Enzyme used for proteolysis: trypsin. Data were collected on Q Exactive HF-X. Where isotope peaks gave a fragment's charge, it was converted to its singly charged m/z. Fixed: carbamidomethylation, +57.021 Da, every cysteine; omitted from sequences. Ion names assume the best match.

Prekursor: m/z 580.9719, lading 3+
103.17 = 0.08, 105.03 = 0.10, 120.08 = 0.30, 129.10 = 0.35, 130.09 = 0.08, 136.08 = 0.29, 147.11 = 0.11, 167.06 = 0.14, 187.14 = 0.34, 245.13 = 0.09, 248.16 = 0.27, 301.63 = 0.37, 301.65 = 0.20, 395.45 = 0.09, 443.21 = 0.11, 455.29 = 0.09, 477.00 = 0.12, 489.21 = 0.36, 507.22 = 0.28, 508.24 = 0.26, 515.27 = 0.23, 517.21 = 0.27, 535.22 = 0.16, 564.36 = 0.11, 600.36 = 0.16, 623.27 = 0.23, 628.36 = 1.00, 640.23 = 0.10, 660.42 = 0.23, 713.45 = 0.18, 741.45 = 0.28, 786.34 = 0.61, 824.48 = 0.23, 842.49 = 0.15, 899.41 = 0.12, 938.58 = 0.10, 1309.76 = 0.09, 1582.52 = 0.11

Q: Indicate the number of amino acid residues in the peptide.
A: It has 14 residues.

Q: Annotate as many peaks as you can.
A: {"147.11": "y1", "248.16": "y2", "508.24": "y4", "623.27": "y5", "786.34": "y6", "899.41": "y7", "515.27": "b4", "628.36": "b5", "741.45": "b6", "842.49": "b7", "129.10": "y1-H2O", "130.09": "y1-NH3", "824.48": "b7-H2O", "600.36": "a5", "713.45": "a6", "245.13": "internal PF", "120.08": "F immonium", "136.08": "Y immonium"}

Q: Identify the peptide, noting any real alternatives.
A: NRPFLLTIYDMETK
Probability: 0.99